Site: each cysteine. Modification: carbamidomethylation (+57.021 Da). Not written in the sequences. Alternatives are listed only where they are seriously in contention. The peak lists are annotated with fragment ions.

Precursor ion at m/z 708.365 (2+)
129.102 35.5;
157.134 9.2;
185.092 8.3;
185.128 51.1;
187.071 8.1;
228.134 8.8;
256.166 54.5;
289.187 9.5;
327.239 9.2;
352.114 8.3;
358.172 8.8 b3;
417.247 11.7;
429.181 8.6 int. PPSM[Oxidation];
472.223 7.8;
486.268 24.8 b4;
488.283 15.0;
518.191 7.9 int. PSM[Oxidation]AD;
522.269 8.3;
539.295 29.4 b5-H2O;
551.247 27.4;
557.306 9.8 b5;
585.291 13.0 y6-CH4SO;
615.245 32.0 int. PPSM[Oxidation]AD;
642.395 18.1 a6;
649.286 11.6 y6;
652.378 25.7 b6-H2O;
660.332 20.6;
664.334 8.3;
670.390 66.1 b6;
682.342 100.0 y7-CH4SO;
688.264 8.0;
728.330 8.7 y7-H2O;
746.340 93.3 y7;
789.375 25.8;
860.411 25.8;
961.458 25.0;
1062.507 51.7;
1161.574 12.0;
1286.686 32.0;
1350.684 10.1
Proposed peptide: KDNKAIPPSM[Oxidation]ADL
Confidence: 90%
Modified residues: oxidation on M10 | Theoretical neutral mass: 1414.7126 Da | Matched intensity: 48% | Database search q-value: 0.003 | Measured neutral mass: 1414.715 Da

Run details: The material is from Caenorhabditis elegans. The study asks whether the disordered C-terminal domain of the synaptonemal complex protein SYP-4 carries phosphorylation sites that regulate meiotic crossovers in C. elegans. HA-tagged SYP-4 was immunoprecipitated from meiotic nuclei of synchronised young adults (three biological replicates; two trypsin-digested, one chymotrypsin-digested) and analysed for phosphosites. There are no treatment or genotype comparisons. Sample details: strain: syp-4::ha(ie29); gfp::cosa-1(meIs8); genotype: HA-tagged SYP-4, GFP-tagged COSA-1; material: meiotic nuclei from germline; time: young adult (48 hours after L1); medium: peptone-enriched nematode growth medium with E. coli OP50; treatment: bait: anti-HA antibody (SYP-4::HA); extract: anti-HA immunoprecipitation, in-gel digestion. Protein digestion was performed with chymotrypsin.